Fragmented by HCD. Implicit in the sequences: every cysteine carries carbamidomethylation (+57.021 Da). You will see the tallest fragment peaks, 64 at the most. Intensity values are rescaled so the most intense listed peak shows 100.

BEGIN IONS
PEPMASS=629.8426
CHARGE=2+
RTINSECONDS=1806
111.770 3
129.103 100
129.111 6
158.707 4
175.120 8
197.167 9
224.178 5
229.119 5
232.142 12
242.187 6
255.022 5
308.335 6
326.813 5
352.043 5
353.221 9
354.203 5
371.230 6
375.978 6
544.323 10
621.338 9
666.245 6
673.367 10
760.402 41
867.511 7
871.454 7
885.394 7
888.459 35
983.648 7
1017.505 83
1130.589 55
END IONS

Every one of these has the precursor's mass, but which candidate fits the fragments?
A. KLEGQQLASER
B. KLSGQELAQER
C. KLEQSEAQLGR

Candidate C.

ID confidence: 99%
Interpreted peaks:
* 175.12 = y1
* 224.18 = b2-H2O
* 232.14 = y2
* 242.19 = b2
* 353.22 = b3-H2O
* 354.20 = b3-NH3
* 371.23 = b3
* 544.32 = y5
* 621.34 = p-NH3(2+)
* 673.37 = y6
* 760.40 = y7
* 888.46 = y8
* 1017.51 = y9
* 1130.59 = y10